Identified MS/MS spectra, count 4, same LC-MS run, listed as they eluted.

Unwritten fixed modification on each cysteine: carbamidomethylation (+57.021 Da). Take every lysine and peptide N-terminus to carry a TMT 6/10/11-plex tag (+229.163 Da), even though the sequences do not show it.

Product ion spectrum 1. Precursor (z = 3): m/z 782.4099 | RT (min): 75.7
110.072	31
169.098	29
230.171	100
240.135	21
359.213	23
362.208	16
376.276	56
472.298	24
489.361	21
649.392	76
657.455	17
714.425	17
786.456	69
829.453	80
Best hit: EIIEDLNNCLNHCIK at M+2 - 0.98
Modified residues: only the fixed ones | Monoisotopic mass: 2342.2128 Da | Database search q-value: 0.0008
Peak identities:
376.276	y1
489.361	y2
649.392	y3
786.456	y4
359.213	b1
472.298	b2
714.425	b4
829.453	b5
110.072	H immonium
230.171	intact tag

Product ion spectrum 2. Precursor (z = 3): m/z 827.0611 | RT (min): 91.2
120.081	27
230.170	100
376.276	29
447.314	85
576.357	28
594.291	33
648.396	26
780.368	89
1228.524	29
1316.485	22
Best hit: FCGWFDADLSDTGEAEAK at M+2 - 0.90
Modified residues: only the fixed ones | Monoisotopic mass: 2476.1622 Da | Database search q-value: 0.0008
Peak identities:
376.276	y1
447.314	y2
576.357	y3
594.291	b3
780.368	b4
1228.524	b8
120.081	F immonium
230.170	intact tag

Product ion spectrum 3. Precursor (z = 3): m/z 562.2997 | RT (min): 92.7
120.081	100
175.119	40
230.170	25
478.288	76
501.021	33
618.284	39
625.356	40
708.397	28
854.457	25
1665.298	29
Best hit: TFFTQVLNEAER at M+1 - 0.90
Modified residues: only the fixed ones | Monoisotopic mass: 1682.8831 Da | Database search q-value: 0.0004
Peak identities:
175.119	y1
618.284	y5
478.288	b2
625.356	b3
854.457	b5
708.397	b4-H2O
120.081	F immonium
230.170	intact tag

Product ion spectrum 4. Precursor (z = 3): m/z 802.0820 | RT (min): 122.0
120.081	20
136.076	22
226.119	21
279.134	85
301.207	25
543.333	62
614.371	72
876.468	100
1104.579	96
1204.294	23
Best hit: ALEAFDLDPQLWGVNVQPY - 0.90
Modified residues: only the fixed ones | Monoisotopic mass: 2403.2314 Da | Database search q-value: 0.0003
Peak identities:
279.134	y2
301.207	b1
543.333	b3
614.371	b4
876.468	b6
1104.579	b8
226.119	int. PQ
120.081	F immonium
136.076	Y immonium

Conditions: Species of origin: Danio rerio. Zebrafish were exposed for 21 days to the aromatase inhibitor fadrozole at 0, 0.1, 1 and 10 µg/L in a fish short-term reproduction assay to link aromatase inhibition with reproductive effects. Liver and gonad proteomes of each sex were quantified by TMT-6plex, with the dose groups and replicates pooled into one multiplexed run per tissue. Experimental condition: material: liver; time: 21 days exposure. The digest was prepared with trypsin. Acquisition instrument: Q Exactive.